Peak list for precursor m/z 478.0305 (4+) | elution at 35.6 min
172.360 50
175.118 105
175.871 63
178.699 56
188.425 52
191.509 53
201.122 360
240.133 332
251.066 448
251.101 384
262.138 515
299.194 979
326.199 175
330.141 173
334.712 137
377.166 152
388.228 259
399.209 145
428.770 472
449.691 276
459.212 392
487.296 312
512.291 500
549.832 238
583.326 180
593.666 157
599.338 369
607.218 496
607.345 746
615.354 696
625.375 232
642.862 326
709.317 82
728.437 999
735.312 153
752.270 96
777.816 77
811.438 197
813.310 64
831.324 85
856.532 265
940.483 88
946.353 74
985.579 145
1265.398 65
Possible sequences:
* LNRQLADIEKLQVNVR, firm
Chemical formula: C82H145N27O25
Theoretical neutral mass: 1908.0905 Da
Intensity explained: 49%
Cleavages seen: 12 of 15
Source protein: 35 kDa protein (MSMEG_2695, A0QVU2)
Position in protein: 62-77
Organism: Mycolicibacterium smegmatis
Stretches of unproven order: N2-Q4, N14-V15
Explained peaks: 175.118 y1; 388.228 y3; 399.209 internal-NRQ; 428.770 y7 2+; 487.296 y4; 512.291 b4; 549.832 y9 2+; 599.338 y15 3+; 607.345 y10 2+; 615.354 y5; 625.375 b5; 642.862 y11 2+; 728.437 y6; 811.438 b7; 856.532 y7; 985.579 y8

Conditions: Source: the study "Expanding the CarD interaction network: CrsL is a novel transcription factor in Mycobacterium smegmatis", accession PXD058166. Sample: Mycolicibacterium smegmatis. Recorded for this sample: material: cells; genotype: wild type (untagged); time: exponential phase (6 h); medium: Middlebrook 7H9 with 0.2% glycerol and 0.05% Tween 80; extract: anti-FLAG immunoprecipitation eluate. The proteins had been digested by trypsin. Mass spectrometer Orbitrap Fusion Lumos, fragmentation HCD.